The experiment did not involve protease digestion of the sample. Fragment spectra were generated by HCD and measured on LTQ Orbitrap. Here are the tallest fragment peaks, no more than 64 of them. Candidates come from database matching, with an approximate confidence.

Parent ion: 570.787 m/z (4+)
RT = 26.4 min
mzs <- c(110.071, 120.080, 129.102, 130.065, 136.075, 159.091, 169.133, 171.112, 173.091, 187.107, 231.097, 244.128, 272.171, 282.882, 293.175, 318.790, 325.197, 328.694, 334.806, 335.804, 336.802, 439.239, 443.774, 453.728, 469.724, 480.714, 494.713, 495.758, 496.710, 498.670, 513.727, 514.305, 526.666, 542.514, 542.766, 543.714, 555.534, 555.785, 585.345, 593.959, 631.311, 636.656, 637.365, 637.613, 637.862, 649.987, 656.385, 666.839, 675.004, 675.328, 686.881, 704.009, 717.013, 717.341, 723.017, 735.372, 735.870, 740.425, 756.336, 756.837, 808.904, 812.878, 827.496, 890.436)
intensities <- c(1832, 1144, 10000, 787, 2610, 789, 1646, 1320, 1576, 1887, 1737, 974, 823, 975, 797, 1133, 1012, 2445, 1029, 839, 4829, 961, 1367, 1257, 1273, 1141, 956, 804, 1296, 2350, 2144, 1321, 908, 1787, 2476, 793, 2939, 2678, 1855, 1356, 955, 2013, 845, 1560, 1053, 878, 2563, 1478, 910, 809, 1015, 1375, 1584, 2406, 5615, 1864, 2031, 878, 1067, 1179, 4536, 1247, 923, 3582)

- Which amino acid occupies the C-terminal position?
  Glycine, G.

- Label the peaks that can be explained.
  {"y2 +PG": 173.091, "y5 +KRG": 514.305, "y6 +A": 585.345, "y6++": 293.175, "y7 +A": 656.385, "y7++": 328.694, "y13++": 666.839, "y14++ +H": 735.372, "y15++ +F": 808.904, "y16++ +Y": 890.436, "y16+++": 593.959, "y17+++ +K": 636.656, "y18+++ +D": 675.004, "y19+++ +S": 704.009, "y20+++ +G": 723.017, "y20++++": 542.514, "b2 +IG": 171.112, "b14++": 812.878, "Imm-H": 110.071, "Imm-F": 120.080, "Imm-Y": 136.075, "y20++++ 13C": 542.766, "y14++ 13C": 735.870}

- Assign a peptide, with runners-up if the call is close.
  IGSDKYFHARGNYDAAKRGPG
Reliability: almost certain